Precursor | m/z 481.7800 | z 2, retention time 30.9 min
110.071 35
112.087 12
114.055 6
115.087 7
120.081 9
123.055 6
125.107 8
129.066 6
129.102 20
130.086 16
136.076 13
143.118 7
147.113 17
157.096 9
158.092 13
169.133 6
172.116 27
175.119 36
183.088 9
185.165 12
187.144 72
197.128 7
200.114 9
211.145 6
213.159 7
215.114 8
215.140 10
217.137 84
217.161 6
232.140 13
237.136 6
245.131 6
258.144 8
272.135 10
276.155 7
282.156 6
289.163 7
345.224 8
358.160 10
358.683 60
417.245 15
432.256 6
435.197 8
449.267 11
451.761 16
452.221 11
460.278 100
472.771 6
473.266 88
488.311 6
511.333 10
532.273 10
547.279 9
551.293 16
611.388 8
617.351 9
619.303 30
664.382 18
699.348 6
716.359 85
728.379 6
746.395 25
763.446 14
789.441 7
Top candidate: [Carbamyl]-RVLVYGGR (confidence 90%)
Modified residues: carbamylation on the N-terminus | Precursor error: -0.3 ppm | Intensity explained: 27% | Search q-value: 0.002 | Order not shown by the fragments: none
Peak assignments: y1 +R (175.119), y2 +G (232.140), y3 +G (289.163), y4 +Y (452.221), y5 +V (551.293), y5 2+ (276.155), y6 +L (664.382), y7 +V (763.446), b1 +[Carbamyl]-R (200.114), b4 +VLV (511.333), y1-NH3 (158.092), y2-NH3 (215.114), y3-NH3 (272.135), y4-NH3 (435.197), b2-NH3 (282.156), prec-H2O 2+ (472.771), prec-NH3 2+ (473.266), imm R-NH3 (112.087), imm Y (136.076)

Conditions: Species in the dataset: Homo sapiens and Mus musculus. Experimental condition: strain: C57BL/6; material: cerebellum; genotype: Sacs knockout; extract: whole tissue lysate (8 M urea); method: Orbitrap Exploris 480. The proteins underwent trypsin digestion. MS/MS fragmentation: HCD.